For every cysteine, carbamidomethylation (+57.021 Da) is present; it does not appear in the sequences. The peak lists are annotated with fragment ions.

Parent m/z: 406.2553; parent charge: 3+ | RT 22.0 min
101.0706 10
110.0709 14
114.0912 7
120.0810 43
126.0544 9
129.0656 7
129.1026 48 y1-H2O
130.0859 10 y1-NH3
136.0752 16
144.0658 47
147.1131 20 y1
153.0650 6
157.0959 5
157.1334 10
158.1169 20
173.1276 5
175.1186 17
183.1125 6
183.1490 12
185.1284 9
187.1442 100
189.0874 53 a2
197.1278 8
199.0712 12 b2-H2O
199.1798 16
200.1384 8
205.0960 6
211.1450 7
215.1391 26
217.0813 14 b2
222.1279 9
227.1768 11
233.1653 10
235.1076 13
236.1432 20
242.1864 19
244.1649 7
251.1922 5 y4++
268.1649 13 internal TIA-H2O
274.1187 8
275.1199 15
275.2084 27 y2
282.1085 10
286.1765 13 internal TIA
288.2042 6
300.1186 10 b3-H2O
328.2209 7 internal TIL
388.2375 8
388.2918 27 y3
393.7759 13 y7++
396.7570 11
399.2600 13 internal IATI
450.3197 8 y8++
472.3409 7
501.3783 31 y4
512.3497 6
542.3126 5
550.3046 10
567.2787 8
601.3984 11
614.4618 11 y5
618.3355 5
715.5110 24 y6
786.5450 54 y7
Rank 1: DTTIATILLKK 0.99
Modified residues: none
Theoretical neutral mass: 1215.7438 Da
Backbone bonds with an ion: 9 of 10
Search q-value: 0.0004
Source protein: A-kinase anchor protein 3 (AKAP3, O75969)
Measured neutral mass: 1215.744 Da

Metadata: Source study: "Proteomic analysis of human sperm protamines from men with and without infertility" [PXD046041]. In terms of species, the sample is from Homo sapiens. Conditions of this sample: material: sperm; extract: acid-extracted protamines, gel bands of protamine 1 and 2. Enzyme: trypsin. Instrument used: Orbitrap Fusion Lumos.